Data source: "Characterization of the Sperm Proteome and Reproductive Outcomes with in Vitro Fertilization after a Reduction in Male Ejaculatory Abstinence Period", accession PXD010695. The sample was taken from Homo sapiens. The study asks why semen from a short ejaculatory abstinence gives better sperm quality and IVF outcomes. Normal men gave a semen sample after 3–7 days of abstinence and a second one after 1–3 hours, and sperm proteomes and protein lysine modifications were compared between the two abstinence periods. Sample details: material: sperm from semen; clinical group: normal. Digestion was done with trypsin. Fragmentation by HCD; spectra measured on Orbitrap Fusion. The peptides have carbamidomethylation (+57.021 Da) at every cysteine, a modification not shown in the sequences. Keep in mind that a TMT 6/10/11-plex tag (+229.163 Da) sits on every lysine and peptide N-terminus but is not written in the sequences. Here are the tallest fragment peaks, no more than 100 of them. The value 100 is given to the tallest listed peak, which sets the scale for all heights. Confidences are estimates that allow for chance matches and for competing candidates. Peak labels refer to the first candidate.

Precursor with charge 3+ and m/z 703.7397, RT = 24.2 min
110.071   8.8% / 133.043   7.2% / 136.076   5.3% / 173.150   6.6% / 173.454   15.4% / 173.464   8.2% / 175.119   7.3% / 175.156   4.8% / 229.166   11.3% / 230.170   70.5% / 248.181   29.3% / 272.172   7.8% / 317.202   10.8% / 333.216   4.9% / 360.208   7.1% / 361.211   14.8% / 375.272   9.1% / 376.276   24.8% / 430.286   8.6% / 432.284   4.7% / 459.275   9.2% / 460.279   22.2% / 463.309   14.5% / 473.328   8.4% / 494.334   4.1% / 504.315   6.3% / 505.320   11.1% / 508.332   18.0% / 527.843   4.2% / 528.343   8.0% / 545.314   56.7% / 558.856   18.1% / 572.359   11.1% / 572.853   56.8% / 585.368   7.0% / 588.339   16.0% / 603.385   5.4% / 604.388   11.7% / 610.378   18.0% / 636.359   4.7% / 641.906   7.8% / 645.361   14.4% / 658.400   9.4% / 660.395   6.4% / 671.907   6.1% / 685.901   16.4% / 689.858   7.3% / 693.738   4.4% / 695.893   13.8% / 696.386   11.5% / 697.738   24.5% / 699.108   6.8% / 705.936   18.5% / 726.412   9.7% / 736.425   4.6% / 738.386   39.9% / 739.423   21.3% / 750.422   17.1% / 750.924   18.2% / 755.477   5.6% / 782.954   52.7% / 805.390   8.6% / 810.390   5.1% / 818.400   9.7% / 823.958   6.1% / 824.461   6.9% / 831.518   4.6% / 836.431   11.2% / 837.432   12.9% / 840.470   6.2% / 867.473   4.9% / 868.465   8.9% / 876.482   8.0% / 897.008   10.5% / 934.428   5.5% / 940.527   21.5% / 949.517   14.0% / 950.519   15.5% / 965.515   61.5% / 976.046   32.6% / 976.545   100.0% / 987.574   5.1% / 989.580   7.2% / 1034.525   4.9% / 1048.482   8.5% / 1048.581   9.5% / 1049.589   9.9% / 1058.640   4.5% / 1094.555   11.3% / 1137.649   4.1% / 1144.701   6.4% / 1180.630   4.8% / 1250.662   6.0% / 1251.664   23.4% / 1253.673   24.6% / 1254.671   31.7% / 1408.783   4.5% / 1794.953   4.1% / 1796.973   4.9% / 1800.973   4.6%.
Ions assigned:
cleaved tag: 230.17
y6: 965.52
b6^2: 572.85
b3: 545.31
y9^2: 782.95
y1: 376.28
precursor-18^3: 697.74
y4: 739.42
b9^2 M+1: 750.92
y3: 610.38
b5^2: 508.33
b9^2: 750.42
b8^2: 685.90
y4-18^2: 361.21
y2: 463.31
y7: 1094.56
b1: 317.20
y11^2: 897.01
y8^2: 726.41
b4: 658.40
y5: 868.47
b2: 430.29
b10^2 M+1: 824.46
b6: 1144.70
y10^2: 840.47
b10^2: 823.96
b11^2: 867.47
What it could be: {"SLDIKEPEEFSK": "99%"}
Modified residues: only the fixed ones
Elemental formula: C87[13C]12H160N17[15N]3O29
Calculated mass: 2108.1974 Da
Precursor mass error: -0.0 ppm
Backbone bonds with an ion: 11 of 11
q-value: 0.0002
Protein's organism: Homo sapiens